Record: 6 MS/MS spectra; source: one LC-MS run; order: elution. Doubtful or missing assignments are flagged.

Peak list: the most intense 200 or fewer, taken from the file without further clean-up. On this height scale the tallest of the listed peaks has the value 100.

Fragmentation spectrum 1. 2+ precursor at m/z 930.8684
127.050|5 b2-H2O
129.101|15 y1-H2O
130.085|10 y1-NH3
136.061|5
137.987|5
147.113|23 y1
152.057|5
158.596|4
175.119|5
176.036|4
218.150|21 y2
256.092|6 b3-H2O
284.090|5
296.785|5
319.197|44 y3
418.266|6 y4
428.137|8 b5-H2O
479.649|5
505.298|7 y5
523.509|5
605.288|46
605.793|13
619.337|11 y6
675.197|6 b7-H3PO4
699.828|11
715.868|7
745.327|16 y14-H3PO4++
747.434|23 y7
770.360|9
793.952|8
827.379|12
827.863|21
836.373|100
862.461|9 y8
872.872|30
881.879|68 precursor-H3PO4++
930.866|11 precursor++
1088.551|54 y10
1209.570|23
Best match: GSEGDC(+57.02)S(+79.97)PEDKNSVTAK 0.95; alternatively GS(+79.97)EGDC(+57.02)SPEDKNSVTAK 0.05
These differ only in where the modification sits.

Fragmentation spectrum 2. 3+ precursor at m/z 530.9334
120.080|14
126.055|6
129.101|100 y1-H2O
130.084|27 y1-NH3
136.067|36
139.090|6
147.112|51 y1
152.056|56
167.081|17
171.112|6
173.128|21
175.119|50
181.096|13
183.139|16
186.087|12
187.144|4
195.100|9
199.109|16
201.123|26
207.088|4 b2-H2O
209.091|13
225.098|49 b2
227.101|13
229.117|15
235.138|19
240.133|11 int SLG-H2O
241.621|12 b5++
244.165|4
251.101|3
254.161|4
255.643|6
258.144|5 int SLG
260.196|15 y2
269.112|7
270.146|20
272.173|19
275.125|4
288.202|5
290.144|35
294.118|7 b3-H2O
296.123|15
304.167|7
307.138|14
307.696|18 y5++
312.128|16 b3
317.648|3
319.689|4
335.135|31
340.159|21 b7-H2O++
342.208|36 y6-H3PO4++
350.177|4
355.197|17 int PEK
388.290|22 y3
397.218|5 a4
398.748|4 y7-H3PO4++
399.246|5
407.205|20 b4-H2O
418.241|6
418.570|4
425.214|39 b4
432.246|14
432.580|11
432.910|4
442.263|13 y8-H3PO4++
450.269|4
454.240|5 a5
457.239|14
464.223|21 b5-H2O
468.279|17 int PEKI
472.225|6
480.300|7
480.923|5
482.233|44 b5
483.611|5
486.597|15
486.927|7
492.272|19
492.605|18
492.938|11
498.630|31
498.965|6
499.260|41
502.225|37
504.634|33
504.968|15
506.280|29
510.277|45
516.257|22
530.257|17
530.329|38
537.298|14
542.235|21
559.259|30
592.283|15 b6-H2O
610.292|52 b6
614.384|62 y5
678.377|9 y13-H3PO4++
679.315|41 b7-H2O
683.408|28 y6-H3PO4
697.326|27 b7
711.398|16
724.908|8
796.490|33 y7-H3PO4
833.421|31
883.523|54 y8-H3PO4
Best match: HSSLGQSLS(+79.97)PEKIK 0.99

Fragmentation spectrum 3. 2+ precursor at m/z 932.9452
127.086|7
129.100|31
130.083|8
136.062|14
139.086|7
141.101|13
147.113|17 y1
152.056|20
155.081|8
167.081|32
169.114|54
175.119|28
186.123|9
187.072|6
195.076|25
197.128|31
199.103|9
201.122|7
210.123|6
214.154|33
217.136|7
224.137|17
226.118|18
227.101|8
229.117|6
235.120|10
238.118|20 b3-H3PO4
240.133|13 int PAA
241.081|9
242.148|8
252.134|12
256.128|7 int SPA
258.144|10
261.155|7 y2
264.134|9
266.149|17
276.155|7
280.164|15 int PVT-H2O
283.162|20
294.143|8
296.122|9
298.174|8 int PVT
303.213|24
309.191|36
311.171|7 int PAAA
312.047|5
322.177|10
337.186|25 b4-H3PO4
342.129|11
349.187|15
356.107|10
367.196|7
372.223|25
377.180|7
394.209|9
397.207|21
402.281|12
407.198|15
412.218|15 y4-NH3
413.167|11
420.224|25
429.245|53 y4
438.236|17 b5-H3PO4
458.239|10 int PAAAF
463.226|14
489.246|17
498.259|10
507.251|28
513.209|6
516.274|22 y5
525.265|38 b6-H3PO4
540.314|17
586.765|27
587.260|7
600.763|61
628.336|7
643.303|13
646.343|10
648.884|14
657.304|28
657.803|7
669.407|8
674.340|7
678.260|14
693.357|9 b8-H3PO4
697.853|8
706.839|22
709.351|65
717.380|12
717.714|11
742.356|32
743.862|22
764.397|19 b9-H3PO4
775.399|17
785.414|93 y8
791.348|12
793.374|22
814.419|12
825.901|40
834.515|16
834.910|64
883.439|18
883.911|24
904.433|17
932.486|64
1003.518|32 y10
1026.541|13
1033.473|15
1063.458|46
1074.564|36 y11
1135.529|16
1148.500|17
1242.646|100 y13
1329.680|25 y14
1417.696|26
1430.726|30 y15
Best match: AS(+79.97)PVTSPAAAFPTASPANK 0.99

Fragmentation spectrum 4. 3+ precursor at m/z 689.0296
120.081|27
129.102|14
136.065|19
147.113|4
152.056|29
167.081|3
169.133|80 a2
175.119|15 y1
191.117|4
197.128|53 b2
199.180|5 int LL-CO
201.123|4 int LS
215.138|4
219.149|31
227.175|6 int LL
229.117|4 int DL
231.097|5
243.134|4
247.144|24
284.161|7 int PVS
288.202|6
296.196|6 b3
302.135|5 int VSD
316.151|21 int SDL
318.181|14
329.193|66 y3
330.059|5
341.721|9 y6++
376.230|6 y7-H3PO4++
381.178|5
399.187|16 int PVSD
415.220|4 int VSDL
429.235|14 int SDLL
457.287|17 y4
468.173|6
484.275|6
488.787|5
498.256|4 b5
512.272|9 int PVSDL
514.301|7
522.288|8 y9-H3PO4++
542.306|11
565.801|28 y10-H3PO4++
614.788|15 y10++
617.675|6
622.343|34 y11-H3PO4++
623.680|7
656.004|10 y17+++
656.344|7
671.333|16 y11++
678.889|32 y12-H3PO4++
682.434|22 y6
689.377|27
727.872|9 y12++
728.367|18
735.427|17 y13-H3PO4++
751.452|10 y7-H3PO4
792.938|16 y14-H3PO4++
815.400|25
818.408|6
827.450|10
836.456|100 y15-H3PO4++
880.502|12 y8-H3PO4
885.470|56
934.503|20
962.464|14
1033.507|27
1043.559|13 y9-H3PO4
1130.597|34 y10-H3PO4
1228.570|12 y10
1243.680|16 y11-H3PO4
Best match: VPVSDLLLSYES(+79.97)PKKPGR 0.99

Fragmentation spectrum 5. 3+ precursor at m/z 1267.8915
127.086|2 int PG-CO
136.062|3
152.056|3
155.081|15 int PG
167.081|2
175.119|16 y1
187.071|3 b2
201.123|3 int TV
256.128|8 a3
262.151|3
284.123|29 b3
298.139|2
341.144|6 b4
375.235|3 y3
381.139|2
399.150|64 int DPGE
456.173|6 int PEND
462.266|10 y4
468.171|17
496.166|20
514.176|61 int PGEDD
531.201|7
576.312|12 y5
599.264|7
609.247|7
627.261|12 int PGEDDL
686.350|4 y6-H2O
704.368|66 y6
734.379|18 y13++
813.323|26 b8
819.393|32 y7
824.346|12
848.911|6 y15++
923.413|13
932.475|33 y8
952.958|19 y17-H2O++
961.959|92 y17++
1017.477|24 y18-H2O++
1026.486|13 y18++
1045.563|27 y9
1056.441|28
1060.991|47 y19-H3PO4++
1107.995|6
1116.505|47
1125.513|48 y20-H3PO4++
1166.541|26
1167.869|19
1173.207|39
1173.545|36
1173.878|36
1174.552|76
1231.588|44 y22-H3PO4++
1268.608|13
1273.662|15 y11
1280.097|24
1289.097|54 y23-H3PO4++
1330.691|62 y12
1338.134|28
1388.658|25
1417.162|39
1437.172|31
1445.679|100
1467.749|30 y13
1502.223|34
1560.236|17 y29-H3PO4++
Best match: ADPGEDDLGGTVDIVES(+79.97)EPENDHGVELLDQNSSIR 0.99

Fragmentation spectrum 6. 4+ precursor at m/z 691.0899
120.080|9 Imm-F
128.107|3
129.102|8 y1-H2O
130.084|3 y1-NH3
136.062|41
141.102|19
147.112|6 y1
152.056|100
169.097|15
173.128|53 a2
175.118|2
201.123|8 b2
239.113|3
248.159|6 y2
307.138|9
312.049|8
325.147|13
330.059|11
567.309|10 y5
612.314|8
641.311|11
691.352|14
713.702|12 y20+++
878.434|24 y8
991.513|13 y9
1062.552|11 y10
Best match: SIPASS(+79.97)PGAITHIMQQALSSHTAFTK 0.65; alternatively SIPAS(+79.97)SPGAITHIMQQALSSHTAFTK 0.15; alternatively SIPASSPGAIT(+79.97)HIMQQALSSHTAFTK 0.05
These differ only in where the modification sits.

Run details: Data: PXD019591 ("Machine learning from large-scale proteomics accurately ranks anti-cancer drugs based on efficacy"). Derived from Homo sapiens. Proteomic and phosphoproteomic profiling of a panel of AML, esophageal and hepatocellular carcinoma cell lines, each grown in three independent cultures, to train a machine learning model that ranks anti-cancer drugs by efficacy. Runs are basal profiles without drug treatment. Proteolysis was carried out with trypsin. Instrument = Q Exactive Plus.